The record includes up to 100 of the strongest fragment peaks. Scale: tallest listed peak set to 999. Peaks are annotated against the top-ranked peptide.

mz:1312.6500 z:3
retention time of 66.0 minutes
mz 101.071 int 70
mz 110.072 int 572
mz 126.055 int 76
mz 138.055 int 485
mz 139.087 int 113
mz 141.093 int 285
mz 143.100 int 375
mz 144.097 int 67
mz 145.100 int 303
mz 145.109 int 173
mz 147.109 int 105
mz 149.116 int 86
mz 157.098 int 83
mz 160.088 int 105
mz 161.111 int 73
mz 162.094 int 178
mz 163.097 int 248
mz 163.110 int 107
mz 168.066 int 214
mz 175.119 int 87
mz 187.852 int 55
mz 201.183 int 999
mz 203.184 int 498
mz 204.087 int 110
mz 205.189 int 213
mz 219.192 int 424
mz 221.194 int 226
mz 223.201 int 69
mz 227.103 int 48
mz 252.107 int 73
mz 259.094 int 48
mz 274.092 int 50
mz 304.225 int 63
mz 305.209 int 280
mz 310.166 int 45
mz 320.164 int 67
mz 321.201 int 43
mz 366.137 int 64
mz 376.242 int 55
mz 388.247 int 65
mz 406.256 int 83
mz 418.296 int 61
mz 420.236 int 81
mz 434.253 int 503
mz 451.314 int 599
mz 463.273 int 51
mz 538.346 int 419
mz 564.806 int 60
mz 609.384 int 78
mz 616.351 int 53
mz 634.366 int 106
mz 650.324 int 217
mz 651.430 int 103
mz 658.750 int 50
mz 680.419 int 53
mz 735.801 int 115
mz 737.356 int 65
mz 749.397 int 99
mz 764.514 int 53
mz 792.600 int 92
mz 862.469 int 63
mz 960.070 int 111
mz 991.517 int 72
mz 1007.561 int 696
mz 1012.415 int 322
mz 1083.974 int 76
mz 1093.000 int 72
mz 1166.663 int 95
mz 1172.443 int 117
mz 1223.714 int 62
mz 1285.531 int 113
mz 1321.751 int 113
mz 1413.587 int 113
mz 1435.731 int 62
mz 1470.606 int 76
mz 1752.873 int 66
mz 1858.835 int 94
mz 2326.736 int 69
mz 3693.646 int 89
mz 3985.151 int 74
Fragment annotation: y1 = 451.314 | y2 = 538.346 | y3 = 651.430 | y4 = 764.514 | y9 = 1223.714 | b1 = 434.253 | b3 = 650.324 | b4 = 737.356 | b6 = 1012.415 | b7 = 1172.443 | b8 = 1285.531 | b9 = 1413.587 | b10 = 1470.606 | b16-17^2+ = 1083.974 | a1 = 406.256 | imm(Q) = 101.071 | imm(H) = 110.072 | intact tag = 305.209
Sequences that fit:
  (+304.21)-ESESC(+57.02)DC(+57.02)LQGFQLTHSLGGGTGSGMGTLLISK(+304.21): highly likely
PTMs: an iTRAQ 8-plex tag on the N-terminus, carbamidomethylation on C5, carbamidomethylation on C7 and an iTRAQ 8-plex tag on K32
Formula: C151[13C]14H271N45[15N]2O57S3
Backbone bonds with an ion: 13 of 31
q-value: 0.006
Measured neutral mass: 3934.928 Da
Order not fixed by the main ion series: S2-E3, C5-D6, F11-S23, G24-L28

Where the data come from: The sample analysed here came from Homo sapiens. Sample details: material: uterosacral ligament connective tissue. The peptides come from proteins digested with trypsin. Data acquired on Q Exactive.